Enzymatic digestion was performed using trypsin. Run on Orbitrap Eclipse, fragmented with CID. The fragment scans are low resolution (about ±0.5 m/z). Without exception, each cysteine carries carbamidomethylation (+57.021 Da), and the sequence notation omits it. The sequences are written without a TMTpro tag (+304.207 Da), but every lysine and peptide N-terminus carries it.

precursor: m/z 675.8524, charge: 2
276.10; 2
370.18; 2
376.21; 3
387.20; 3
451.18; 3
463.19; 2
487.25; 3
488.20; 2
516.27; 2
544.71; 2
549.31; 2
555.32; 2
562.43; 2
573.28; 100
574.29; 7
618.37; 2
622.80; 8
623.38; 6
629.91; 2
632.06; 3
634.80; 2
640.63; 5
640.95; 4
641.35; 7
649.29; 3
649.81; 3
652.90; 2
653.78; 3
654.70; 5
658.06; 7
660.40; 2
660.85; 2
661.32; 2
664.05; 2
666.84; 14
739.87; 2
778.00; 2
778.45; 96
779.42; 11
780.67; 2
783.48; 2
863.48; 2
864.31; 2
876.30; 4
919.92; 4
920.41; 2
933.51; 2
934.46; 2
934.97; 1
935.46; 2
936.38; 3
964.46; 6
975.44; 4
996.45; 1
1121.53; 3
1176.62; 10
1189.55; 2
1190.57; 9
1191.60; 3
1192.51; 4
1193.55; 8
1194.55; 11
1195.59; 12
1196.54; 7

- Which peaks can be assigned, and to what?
    376.21 b1
  387.20 y3
  463.19 b2
  562.43 b3
  573.28 y4
  574.29 y4 iso1
  666.84 p-H2O²⁺
  778.45 b5
  779.42 b5 iso1
  964.46 b6
  975.44 y8
  1176.62 b8

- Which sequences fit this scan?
  ASVTDWPDR 99%